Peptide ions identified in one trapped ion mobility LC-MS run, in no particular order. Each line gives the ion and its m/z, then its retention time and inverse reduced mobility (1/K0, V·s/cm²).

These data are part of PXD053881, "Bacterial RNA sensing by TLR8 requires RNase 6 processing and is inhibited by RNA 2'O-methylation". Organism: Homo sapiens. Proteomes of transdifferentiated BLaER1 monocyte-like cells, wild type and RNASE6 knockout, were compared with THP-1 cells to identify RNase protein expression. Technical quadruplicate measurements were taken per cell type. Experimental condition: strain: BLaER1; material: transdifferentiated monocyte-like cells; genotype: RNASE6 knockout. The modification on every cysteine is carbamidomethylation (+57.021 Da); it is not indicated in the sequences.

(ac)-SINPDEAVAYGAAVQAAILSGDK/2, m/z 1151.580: 92.5 min, 1/K0 1.251
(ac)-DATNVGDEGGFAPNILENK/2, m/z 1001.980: 72.2 min, 1/K0 1.159
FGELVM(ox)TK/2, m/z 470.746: 27.3 min, 1/K0 0.802
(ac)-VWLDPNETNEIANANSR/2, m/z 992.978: 76.6 min, 1/K0 1.146
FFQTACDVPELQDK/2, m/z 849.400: 60.0 min, 1/K0 1.075
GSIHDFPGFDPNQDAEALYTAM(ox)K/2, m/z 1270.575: 73.5 min, 1/K0 1.297
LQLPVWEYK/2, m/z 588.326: 71.3 min, 1/K0 0.914
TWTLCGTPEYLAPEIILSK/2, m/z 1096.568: 88.1 min, 1/K0 1.219
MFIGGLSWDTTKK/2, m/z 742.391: 64.7 min, 1/K0 1.083
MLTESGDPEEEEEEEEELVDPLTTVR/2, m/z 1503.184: 82.1 min, 1/K0 1.400
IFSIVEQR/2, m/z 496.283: 44.4 min, 1/K0 0.851
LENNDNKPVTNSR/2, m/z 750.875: 2.6 min, 1/K0 0.990
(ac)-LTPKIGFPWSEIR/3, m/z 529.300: 73.2 min, 1/K0 0.805
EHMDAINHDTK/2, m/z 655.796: 5.8 min, 1/K0 0.933
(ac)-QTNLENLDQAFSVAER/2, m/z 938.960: 81.0 min, 1/K0 1.127
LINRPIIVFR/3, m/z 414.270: 53.3 min, 1/K0 0.776
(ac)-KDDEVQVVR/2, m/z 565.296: 14.7 min, 1/K0 0.872
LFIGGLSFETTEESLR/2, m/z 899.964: 80.9 min, 1/K0 1.114
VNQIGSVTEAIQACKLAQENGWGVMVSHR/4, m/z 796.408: 75.4 min, 1/K0 1.018